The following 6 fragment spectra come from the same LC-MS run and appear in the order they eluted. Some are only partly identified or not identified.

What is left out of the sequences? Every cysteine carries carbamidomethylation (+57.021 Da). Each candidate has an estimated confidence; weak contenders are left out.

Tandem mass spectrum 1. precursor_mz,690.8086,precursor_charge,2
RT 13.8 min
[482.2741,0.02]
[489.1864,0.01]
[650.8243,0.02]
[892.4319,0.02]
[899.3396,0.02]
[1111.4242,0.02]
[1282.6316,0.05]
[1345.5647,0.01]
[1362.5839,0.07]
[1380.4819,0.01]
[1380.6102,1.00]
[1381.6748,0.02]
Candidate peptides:
1) RLPDAHSDY[Phospho]AR - strong
Elemental formula: C55H86N19O21P | Theoretical neutral mass: 1379.5983 Da | Bonds covered: 3 of 10 | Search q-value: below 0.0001
Peaks accounted for:
y3 489.1864
y7 899.3396
y9 1111.4242
b4 482.2741
b8 892.4319
precursor 1380.6102

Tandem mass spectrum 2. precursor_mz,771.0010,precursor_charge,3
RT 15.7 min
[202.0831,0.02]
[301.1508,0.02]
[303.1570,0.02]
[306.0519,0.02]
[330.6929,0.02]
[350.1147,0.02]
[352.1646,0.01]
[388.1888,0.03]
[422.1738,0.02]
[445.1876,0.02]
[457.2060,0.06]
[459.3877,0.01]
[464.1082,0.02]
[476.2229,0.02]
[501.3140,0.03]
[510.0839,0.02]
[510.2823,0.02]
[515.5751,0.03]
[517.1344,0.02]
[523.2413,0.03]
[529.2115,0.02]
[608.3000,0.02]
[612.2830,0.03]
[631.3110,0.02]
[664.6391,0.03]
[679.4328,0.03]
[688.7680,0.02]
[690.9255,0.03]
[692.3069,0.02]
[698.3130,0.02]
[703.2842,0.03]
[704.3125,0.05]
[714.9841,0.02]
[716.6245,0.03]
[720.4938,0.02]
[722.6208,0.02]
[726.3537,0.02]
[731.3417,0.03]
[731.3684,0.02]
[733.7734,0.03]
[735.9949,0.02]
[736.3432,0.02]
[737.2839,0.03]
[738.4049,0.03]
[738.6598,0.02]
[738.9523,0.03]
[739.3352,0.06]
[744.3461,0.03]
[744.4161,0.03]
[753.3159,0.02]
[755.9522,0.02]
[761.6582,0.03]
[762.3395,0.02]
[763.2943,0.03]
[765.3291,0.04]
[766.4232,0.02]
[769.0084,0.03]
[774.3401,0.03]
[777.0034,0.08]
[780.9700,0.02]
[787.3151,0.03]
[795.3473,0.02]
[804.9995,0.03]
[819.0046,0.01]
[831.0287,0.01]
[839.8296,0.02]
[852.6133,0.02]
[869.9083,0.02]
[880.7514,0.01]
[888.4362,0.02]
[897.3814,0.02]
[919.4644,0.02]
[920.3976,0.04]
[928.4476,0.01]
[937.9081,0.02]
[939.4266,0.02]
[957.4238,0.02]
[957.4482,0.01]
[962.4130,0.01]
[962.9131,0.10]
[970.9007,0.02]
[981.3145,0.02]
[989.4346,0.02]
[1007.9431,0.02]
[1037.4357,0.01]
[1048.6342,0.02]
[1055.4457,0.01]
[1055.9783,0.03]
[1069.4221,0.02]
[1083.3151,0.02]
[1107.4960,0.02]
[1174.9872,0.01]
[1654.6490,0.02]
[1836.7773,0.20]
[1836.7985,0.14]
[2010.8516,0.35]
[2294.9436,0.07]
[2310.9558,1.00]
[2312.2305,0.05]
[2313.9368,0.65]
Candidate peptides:
1) SNVSSPAT[Phospho]PTASSSSSTT[Phospho]PTRK - very weak
2) SNVSSPAT[Phospho]PTASSSSST[Phospho]TPTRK - very weak
3) SNVSSPAT[Phospho]PTASSSSS[Phospho]TTPTRK - very weak
4) SNVSSPAT[Phospho]PTASSSS[Phospho]STTPTRK - very weak
The site of the modification is ambiguous.
Peaks accounted for, taking the likeliest candidate:
y4 501.3140
y8 957.4482
y14++ 744.3461
y17 1836.7773
y18++ 962.4130
y19 2010.8516
y20++ 1055.4457
b2 202.0831
b3 301.1508
b4 388.1888
y8-H2O 939.4266
y17-H3PO4++ 869.9083
b5-H2O 457.2060
b8-H3PO4 726.3537
precursor-NH3+++ 765.3291

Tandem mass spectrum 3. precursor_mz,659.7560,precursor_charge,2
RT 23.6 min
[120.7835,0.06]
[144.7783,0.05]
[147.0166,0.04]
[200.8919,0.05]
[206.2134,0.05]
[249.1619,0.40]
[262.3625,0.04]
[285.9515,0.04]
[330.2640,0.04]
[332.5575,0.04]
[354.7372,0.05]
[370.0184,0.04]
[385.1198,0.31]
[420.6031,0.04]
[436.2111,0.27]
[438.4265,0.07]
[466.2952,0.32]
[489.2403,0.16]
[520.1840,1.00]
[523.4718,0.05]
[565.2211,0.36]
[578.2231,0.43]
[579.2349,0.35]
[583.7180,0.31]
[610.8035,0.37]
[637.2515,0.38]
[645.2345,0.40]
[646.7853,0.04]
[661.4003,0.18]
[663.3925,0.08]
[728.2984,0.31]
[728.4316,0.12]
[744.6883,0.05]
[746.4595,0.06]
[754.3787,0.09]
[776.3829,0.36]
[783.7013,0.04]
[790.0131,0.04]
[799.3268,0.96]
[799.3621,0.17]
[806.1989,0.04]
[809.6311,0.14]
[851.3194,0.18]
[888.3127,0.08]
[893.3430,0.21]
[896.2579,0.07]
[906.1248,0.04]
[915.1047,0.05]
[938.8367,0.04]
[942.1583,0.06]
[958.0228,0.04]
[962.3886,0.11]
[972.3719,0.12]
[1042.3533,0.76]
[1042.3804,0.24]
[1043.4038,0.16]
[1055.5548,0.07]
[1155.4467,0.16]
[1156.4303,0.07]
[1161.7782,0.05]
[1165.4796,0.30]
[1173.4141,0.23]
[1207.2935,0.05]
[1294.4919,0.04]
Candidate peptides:
1) YLY[Phospho]AYECEK - very strong
Elemental formula: C57H80N11O21PS | Theoretical neutral mass: 1317.4989 Da | Bonds covered: 5 of 8 | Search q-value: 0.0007
Peaks accounted for:
y4 565.2211
y5 728.2984
y6 799.3268
y7 1042.3533
y8 1155.4467
y8++ 578.2231
b3 520.1840
a2 249.1619

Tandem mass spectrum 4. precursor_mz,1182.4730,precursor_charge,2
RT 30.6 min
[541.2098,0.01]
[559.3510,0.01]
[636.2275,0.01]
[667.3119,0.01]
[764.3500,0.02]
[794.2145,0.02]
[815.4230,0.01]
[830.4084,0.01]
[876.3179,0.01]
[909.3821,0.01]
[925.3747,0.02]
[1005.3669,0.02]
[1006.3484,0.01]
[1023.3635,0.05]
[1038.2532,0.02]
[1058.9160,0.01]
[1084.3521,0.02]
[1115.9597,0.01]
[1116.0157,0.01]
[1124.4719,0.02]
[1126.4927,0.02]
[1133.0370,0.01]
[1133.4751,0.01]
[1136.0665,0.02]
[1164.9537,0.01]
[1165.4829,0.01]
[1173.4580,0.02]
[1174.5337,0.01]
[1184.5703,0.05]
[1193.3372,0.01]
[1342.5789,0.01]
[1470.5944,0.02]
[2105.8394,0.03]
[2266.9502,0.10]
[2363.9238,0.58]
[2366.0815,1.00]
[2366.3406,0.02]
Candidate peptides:
1) EEPLS[Phospho]EEEPCTSTAIAS[Phospho]PEK - weak
Peaks accounted for:
y13 1470.5944
y18 2105.8394
b5 636.2275
b8 1023.3635
b7-H2O 876.3179
b8-H3PO4 925.3747
precursor-H3PO4++ 1133.4751
precursor-H2O++ 1173.4580
precursor 2363.9238

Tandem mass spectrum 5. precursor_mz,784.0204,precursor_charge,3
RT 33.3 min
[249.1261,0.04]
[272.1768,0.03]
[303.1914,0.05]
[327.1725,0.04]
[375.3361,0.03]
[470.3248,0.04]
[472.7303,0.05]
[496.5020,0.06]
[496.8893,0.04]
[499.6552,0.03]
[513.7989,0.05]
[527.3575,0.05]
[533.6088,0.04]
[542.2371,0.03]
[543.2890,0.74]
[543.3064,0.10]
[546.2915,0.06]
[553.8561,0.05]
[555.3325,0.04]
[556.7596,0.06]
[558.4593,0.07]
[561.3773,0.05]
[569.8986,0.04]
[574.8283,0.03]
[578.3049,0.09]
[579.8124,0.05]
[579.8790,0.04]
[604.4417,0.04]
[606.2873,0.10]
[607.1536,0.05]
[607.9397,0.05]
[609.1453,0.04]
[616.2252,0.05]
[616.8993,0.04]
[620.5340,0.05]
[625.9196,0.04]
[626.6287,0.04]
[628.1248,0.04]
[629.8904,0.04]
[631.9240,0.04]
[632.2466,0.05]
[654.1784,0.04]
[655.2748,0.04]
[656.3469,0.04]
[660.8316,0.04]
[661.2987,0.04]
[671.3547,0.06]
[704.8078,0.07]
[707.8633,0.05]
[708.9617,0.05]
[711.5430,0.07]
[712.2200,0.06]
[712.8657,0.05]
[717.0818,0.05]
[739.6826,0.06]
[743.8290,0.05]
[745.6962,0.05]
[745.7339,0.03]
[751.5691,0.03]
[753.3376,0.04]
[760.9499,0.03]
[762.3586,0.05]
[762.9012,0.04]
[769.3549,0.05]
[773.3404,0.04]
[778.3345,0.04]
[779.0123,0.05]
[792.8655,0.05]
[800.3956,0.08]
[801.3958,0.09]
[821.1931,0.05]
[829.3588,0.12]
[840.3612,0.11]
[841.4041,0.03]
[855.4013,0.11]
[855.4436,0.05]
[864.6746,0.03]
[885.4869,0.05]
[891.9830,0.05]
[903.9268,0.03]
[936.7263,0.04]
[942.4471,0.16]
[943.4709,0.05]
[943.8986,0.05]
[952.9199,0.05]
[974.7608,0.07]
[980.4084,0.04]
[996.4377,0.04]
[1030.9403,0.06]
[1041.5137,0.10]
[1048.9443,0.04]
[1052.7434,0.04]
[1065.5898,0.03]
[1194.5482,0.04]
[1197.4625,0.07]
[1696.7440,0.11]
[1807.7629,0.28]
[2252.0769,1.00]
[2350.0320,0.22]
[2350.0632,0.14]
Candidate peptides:
1) RPPS[Phospho]PDVIVLS[Phospho]DNEQPSSPR - strong
Elemental formula: C93H154N28O39P2 | Theoretical neutral mass: 2349.0403 Da | Bonds covered: 11 of 19 | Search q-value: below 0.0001
Peaks accounted for:
y2 272.1768
y5 543.2890
y6 671.3547
y7 800.3956
y11++ 655.2748
y12++ 704.8078
y18++ 1048.9443
b7 829.3588
b8 942.4471
b9 1041.5137
b11++ 661.2987
b14++ 840.3612
b15 1807.7629
b16++ 952.9199
b17++ 996.4377
y6-H2O++ 327.1725
y11-H3PO4++ 606.2873
b15-H3PO4++ 855.4013
b16-H3PO4++ 903.9268
b16-H2O++ 943.8986
b18-H2O++ 1030.9403
precursor-NH3+++ 778.3345
precursor 2350.0632

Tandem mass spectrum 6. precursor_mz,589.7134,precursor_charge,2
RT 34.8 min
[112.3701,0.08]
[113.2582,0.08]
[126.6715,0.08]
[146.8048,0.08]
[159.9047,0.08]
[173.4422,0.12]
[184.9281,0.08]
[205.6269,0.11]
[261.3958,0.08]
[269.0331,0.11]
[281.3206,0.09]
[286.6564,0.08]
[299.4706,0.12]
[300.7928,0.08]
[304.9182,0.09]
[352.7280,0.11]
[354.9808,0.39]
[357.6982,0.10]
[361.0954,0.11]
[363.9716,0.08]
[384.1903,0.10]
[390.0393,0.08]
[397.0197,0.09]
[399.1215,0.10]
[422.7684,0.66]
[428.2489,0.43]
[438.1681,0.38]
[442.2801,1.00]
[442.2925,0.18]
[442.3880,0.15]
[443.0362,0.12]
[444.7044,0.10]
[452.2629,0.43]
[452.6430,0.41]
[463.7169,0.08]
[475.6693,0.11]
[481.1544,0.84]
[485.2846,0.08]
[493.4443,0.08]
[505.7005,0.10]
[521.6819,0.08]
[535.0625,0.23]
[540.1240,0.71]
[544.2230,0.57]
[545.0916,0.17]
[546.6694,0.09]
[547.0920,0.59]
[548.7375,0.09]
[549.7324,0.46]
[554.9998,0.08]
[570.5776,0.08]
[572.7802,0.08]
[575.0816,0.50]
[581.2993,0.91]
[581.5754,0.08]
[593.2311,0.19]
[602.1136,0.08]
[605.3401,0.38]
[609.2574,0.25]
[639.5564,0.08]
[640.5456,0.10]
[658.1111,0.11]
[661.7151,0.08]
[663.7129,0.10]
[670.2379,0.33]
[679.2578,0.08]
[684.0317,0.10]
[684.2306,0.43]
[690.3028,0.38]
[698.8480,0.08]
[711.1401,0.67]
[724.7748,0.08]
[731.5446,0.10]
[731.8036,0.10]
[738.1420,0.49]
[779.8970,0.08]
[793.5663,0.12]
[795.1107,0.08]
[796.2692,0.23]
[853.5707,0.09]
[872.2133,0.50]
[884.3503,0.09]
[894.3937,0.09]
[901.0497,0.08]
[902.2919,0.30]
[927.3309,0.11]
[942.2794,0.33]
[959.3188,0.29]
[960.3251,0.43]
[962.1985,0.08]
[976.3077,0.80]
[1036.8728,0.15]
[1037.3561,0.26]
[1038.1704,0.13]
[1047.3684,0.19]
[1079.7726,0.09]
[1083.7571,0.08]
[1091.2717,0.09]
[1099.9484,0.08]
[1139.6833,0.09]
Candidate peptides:
1) CTFSSPAQNS[Phospho] - weak
2) CTFSS[Phospho]PAQNS - very weak
The site of the modification is ambiguous.
Peaks accounted for, taking the likeliest candidate: no assignments

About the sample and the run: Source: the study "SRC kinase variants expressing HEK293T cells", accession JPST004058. The sample material stems from Homo sapiens. Experimental condition: strain: HEK293T; material: cell lysate; extract: TiO2 phosphopeptide enrichment. Proteolysis: trypsin.